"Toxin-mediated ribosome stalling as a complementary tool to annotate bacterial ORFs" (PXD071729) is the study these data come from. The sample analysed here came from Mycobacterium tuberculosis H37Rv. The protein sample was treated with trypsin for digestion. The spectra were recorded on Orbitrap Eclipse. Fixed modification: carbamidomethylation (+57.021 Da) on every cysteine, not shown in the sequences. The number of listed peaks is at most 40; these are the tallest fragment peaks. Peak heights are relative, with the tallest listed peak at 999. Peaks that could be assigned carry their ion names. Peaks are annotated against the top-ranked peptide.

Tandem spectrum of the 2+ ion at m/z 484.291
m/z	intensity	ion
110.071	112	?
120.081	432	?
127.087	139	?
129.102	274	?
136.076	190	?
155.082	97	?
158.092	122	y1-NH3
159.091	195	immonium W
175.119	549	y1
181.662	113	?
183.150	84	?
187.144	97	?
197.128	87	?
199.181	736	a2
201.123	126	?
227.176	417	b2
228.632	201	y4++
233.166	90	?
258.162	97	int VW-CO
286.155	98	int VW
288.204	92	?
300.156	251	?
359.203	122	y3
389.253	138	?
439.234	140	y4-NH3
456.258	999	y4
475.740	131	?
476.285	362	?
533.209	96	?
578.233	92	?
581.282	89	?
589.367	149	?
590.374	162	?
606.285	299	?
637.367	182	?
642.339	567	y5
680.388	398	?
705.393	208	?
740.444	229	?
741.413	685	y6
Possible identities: {"LIVWPPSR": 0.99}
Elemental formula: C47H74N12O10 | Theoretical neutral mass: 966.5651 Da | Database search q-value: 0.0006 | Protein's organism: Mycobacterium tuberculosis